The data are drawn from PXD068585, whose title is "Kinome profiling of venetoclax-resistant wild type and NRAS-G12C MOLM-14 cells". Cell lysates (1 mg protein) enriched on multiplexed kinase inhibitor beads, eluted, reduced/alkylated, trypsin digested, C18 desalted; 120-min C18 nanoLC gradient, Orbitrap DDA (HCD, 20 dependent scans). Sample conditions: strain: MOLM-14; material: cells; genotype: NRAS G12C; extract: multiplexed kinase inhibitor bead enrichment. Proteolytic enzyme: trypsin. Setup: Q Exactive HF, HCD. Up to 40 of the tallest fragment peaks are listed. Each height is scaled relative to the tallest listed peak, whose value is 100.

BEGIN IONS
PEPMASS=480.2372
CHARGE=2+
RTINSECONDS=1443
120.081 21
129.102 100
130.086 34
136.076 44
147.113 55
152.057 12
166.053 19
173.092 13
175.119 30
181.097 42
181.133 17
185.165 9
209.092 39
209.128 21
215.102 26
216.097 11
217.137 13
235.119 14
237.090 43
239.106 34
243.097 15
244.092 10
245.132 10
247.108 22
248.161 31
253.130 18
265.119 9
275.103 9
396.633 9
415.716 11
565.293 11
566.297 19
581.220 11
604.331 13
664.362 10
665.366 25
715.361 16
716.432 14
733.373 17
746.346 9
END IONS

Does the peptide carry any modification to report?
No modifications to list.

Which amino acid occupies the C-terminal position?
K = lysine.

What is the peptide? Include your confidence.
EPENELTK (99%)

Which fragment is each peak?
* 129.10 = y1-H2O
* 130.09 = y1-NH3
* 147.11 = y1
* 209.09 = b2-H2O
* 248.16 = y2
* 415.72 = y7²⁺
* 581.22 = b5-H2O
* 604.33 = y5
* 715.36 = y6-H2O
* 733.37 = y6

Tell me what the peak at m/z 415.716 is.
The m/z 415.716 peak is y7²⁺, meaning the last 7 residues (PENELTK), charge 2+.

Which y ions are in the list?
y1, y2, y5, y6 and y7.

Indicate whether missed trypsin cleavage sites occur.
Zero missed sites.